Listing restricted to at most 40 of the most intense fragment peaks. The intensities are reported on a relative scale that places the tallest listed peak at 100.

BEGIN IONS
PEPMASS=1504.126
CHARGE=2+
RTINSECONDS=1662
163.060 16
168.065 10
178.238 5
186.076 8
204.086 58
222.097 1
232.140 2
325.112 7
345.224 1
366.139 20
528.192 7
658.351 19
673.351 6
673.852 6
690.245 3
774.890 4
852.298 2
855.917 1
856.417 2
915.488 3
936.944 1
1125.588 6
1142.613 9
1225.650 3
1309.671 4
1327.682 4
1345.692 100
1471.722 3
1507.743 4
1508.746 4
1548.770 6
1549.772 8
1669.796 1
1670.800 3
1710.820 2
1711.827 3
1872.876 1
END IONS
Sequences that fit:
1. LN(HexNAc2Hex9)GSIPSEIGR (0.90)
PTMs: an N-glycan of composition HexNAc2Hex9 on N2; Monoisotopic mass: 3006.2433 Da; Matched intensity: 81%; Bond coverage: 4 of 10; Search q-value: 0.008; Precursor neutral mass: 3006.237 Da
Assignments: 1345.692 Y1; 204.086 oxonium HexNAc; 366.139 oxonium HexHexNAc; 658.351 y6; 168.065 oxonium HexNAc-2H2O; 1142.613 Y0; 1549.772 Y2 iso1; 186.076 oxonium HexNAc-H2O; 528.192 oxonium Hex2HexNAc; 673.852 Y1^2 iso1; 1548.770 Y2; 673.351 Y1^2; 774.890 Y2^2; 1711.827 Y3 iso1; 915.488 y9; 1710.820 Y3; 232.140 y2; 856.417 Y3^2 iso1; 1872.876 Y4; 345.224 y3; 855.917 Y3^2; 936.944 Y4^2

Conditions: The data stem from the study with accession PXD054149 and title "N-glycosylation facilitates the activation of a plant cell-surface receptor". Source species: Arabidopsis thaliana. The digestion used trypsin. Mass spectrometer Orbitrap Fusion Lumos, fragmentation HCD.